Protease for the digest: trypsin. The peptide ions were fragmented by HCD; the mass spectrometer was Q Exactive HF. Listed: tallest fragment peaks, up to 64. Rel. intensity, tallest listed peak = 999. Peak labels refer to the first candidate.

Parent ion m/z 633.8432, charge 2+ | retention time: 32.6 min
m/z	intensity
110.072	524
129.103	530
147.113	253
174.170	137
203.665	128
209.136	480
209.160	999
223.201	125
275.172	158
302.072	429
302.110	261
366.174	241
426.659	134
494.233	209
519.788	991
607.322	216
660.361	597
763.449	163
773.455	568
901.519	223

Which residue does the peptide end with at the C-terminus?
Lysine, written K.

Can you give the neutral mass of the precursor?
Evaluating 2 × (m/z − 1.00728) gives 1265.672 Da.

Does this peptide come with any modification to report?
Nope.

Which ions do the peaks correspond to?
147.113 y1 +K | 275.172 y3 +GA | 660.361 y7 | 773.455 y8 +L | 901.519 y9 +Q | 519.788 y10++ +H | 366.174 b3 +VEH | 494.233 b4 +Q | 607.322 b5 +L | 129.103 y1-H2O | 110.072 imm. H

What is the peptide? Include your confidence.
VEHQLGLSQGAK - 99%

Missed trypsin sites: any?
No missed sites.